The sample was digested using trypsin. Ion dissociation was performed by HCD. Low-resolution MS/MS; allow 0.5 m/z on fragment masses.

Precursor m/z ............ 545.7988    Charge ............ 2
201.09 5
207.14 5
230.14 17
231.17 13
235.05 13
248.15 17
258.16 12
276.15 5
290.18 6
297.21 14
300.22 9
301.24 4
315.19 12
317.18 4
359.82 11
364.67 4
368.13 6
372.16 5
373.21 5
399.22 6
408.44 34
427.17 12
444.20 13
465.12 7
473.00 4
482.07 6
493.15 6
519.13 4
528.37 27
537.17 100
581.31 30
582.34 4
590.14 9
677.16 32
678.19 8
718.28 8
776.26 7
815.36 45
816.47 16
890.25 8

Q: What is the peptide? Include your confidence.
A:
- QFPHHAVVR (99%)

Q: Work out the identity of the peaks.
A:
444.20 y4
581.31 y5
815.36 y7
408.44 y7(2+)
276.15 b2
427.17 y4-NH3
258.16 b2-H2O
493.15 b4-NH3
248.15 a2
359.82 y6(2+) or b6(2+)
718.28 b6 or y6
582.34 y5 13C
816.47 y7 13C

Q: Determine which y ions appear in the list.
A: y4, y5 and y7.